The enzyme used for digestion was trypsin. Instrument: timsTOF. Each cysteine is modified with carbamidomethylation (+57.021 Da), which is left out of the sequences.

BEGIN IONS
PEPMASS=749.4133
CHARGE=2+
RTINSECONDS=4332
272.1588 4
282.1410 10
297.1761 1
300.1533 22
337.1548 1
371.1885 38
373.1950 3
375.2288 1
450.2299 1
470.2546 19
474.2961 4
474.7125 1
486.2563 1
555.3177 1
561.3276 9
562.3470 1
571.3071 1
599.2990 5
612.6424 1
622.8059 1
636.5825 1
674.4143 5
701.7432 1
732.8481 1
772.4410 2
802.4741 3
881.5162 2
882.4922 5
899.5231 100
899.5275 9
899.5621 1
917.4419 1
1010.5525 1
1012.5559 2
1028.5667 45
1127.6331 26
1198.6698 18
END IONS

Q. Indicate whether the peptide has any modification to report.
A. Yes, this peptide carries acetylation on the N-terminus.

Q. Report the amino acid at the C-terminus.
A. That is arginine (R).

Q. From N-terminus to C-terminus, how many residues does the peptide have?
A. 14 residues.

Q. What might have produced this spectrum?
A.
* (+42.01)-ASVAVEPQLSVVTR (99%)

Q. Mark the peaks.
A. 375.23 y3, 474.30 y4, 561.33 y5, 674.41 y6, 802.47 y7, 899.53 y8, 1028.57 y9, 1127.63 y10, 1198.67 y11, 300.15 b3, 371.19 b4, 470.25 b5, 599.30 b6, 881.52 y8-H2O, 882.49 y8-NH3, 1010.55 y9-H2O, 555.32 y10-H2O++, 282.14 b3-H2O, 272.16 a3, 571.31 a6

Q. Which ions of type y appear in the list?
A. y3, y4, y5, y6, y7, y8, y9, y10 and y11.

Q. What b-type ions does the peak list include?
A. b3, b4, b5 and b6.

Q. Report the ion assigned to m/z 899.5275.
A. For m/z 899.5275, the assignment is y8: the last 8 residues (PQLSVVTR), charge 1+.

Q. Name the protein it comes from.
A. Perilipin-2 (PLIN2, Q9TUM6), residues 2 to 15 (shared; other genes: 3).